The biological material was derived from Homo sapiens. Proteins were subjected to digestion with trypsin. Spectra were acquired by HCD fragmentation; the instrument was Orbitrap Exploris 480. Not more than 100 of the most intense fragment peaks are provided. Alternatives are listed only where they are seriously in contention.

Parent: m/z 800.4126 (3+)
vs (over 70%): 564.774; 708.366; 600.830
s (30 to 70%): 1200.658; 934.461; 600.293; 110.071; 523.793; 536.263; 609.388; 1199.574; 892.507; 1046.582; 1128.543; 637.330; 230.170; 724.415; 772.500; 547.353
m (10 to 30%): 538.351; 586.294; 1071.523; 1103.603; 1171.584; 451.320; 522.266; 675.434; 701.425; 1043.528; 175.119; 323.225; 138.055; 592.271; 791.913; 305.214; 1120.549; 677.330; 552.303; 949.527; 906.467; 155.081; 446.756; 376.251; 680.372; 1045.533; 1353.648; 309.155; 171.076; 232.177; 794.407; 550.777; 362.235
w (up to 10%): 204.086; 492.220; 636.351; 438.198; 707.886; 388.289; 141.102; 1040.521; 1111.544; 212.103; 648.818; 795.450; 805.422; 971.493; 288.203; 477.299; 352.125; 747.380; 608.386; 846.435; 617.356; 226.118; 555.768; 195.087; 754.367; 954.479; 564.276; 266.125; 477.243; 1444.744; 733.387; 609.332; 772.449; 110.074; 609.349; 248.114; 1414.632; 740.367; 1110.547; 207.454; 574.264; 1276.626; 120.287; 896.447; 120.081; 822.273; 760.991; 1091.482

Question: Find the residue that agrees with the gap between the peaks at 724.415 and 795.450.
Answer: The step is 71.035; alanine (A) has residue mass 71.037 and matches it.

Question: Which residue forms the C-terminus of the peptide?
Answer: Lysine (K).

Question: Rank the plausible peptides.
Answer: [TMTpro]-ATC[Carbamidomethyl]APQ[Deamidated]HGAPGPGPADASK[TMTpro]
Confidence: almost certain, 99%
Could also be: none

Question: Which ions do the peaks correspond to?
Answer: 110.071 imm H, 155.081 PG internal, 195.087 HG internal, 212.103 GPG internal, 226.118 GAP internal, 266.125 HGA internal, 305.214 tag ion, 309.155 PGPG internal, 376.251 b1, 438.198 PGPAD internal, 446.756 y6++, 451.320 y1, 477.243 PGPGPA internal, 477.299 b2, 492.220 PQ[Deamidated]HGA internal, 523.793 y8++, 536.263 b7++, 538.351 y2, 552.303 y9++, 555.768 b8-H2O++, 564.774 b8++, 600.293 b9++, 600.830 y10++, 609.332 a3, 609.388 y3, 636.351 y11++, 637.330 b3, 648.818 b10++, 677.330 b11++, 680.372 a4, 708.366 b4, 724.415 y4, 733.387 y13++, 754.367 b13++, 794.407 precursor-H2O+++, 795.450 y5, 805.422 b5, 846.435 y15++, 892.507 y6, 906.467 a6, 934.461 b6, 949.527 y7, 1043.528 a7, 1046.582 y8, 1071.523 b7, 1103.603 y9, 1128.543 b8, 1171.584 a9, 1199.574 b9, 1200.658 y10, 1353.648 b11

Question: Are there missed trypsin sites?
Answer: None were missed.